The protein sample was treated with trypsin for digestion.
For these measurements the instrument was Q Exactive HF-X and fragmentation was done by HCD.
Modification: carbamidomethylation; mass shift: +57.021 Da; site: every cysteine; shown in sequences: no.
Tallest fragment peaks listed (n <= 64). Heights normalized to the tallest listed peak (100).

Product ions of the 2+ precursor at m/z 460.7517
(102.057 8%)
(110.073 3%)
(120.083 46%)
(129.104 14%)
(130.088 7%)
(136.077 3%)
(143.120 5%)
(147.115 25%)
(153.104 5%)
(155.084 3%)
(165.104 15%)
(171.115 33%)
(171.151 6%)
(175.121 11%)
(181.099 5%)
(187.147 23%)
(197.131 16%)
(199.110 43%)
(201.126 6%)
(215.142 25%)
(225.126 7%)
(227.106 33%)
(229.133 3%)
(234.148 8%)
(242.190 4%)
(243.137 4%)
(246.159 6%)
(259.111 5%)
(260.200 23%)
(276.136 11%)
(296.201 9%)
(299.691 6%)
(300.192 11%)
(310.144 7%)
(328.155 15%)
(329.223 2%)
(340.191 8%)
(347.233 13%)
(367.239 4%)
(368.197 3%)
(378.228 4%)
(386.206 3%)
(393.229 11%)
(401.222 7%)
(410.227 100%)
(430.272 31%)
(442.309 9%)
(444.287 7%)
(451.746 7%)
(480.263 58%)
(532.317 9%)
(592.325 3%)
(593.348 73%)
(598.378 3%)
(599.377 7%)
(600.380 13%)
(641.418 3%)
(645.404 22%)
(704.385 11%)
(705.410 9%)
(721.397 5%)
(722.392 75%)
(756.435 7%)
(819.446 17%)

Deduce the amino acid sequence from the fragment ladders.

The precursor at m/z 460.7517, charge 2+, has a neutral mass of 919.489 Da.

The y ions, taken from the C-terminus, build up from water plus a proton (19.018):
y1 175.121: +156.103 = R
y2 246.159: +71.038 = A
y3 393.229: +147.070 = F
y4 480.263: +87.034 = S
y5 593.348: +113.085 = L/I
y6 722.392: +129.044 = E
y7 819.446: +97.054 = P
The whole peptide (MH+) lies 101.05 above the last y ion, matching T

b series, read from the N-terminus, beginning at a proton (1.007):
b2 199.110: +198.103 = a gap, perhaps P + T
b3 328.155: +129.045 = E

We match the spectrum to TPELSFAR, calculated mass 919.476 Da. Telling L from I takes more than these masses.

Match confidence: 0.99
Fragment annotation:
- 102.057: imm(E)
- 120.083: imm(F)
- 171.115: a2
- 175.121: y1
- 181.099: b2-18
- 199.110: b2
- 201.126: int(LS)
- 215.142: int(EL-28)
- 225.126: int(EL-18)
- 227.106: int(PE)
- 229.133: y2-17
- 243.137: int(EL)
- 246.159: y2
- 310.144: b3-18
- 328.155: b3
- 340.191: int(PEL)
- 393.229: y3
- 401.222: y7-18^2
- 410.227: y7^2
- 451.746: precursor-18^2
- 480.263: y4
- 593.348: y5
- 704.385: y6-18
- 722.392: y6
- 819.446: y7